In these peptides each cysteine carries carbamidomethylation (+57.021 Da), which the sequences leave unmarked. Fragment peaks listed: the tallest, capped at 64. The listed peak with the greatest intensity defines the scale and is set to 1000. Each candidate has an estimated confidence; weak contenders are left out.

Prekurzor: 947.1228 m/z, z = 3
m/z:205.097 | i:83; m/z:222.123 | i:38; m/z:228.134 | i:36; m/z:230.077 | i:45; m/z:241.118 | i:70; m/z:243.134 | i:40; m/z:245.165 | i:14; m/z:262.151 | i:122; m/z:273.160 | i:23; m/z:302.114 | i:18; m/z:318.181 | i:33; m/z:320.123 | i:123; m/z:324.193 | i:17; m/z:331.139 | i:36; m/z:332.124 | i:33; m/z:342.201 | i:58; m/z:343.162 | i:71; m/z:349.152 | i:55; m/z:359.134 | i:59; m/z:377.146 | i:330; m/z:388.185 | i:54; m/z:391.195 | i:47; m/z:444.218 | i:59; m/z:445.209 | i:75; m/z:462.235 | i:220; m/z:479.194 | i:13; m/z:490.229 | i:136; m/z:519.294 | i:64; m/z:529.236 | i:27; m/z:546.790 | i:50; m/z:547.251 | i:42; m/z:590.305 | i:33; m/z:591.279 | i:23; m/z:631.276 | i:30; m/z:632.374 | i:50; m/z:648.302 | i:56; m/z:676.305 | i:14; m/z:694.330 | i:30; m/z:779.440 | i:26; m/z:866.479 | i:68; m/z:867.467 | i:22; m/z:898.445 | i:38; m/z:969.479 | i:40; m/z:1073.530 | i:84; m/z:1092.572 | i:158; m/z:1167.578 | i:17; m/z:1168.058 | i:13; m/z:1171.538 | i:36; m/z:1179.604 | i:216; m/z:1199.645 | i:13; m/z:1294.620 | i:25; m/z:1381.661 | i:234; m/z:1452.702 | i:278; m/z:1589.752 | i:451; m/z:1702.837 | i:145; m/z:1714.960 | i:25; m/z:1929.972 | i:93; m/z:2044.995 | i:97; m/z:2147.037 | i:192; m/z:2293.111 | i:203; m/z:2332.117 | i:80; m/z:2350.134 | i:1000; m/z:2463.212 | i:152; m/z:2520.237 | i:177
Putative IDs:
1. GDFGLGFTDNIIHASDSPESFIKESR | 99%
Mods: none
Molecular formula: C125H187N33O43
Calculated monoisotopic mass: 2838.3461 Da
Error: +0.2 ppm
Matched intensity: 83%
Backbone bonds with an ion: 20 of 25
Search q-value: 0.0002
Precursor neutral mass: 2838.347 Da
Ion assignments: 205.10: FG internal | 228.13: NI internal | 230.08: DN internal | 262.15: y2 | 302.11: b3-H2O | 318.18: FGL internal | 320.12: b3 | 343.16: DNI internal | 349.15: a4 | 359.13: b4-H2O | 377.15: b4 | 391.20: y3 | 462.24: a5 | 490.23: b5 | 519.29: y4 | 529.24: b6-H2O | 546.79: y9++ | 547.25: b6 | 590.31: y10++ | 632.37: y5 | 676.31: b7-H2O | 694.33: b7 | 779.44: y6 | 866.48: y7 | 1073.53: y19++ | 1092.57: y9 | 1179.60: y10 | 1294.62: y11 | 1381.66: y12 | 1452.70: y13 | 1589.75: y14 | 1702.84: y15 | 1929.97: y17 | 2045.00: y18 | 2293.11: y20 | 2332.12: y21-H2O | 2350.13: y21 | 2463.21: y22 | 2520.24: y23

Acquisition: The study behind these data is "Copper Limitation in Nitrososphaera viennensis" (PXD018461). The sample was obtained from Nitrososphaera viennensis EN76. The sample: strain: EN76; material: cells; treatment: copper limitation (TETA chelator); time: 13 days; extract: TRIzol protein extract. Proteolysis was carried out with trypsin. MS/MS acquired on Q Exactive Plus. Multiply charged fragments may be listed at their singly charged m/z, since the data were charge-deconvoluted.